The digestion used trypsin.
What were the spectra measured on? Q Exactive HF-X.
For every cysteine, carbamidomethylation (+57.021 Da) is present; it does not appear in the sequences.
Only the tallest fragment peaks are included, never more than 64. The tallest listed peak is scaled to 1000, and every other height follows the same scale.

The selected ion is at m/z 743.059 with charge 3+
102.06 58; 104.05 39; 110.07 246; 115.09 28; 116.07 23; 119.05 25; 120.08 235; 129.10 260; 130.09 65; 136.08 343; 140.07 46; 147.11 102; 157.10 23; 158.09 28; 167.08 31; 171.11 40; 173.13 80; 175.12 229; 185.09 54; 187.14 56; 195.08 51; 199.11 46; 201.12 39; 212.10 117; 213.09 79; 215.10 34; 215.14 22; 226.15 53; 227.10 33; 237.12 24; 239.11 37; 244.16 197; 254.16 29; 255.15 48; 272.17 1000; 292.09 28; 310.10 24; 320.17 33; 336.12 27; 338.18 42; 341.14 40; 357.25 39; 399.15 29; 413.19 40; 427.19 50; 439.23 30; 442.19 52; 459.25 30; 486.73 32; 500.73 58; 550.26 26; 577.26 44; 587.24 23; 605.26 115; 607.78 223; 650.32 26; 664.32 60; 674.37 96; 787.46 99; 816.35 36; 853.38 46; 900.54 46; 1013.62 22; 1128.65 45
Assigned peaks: 102.06 = immonium E, 110.07 = immonium H, 120.08 = immonium F, 158.09 = y1-17, 175.12 = y1, 201.12 = a2, 427.19 = b7(2+), 459.25 = y3, 500.73 = b8(2+), 550.26 = b9(2+), 607.78 = b10(2+), 664.32 = b11(2+), 674.37 = y5, 787.46 = y6, 853.38 = b7, 900.54 = y7, 1013.62 = y8, 1128.65 = y9
Match: VESDREHFVDLLLSKHFR
Posterior probability: 0.99
Mods: none; Molecular formula: C100H155N29O29; Theoretical neutral mass: 2226.1546 Da; Bonds covered: 9 of 17; Measured neutral mass: 2226.155 Da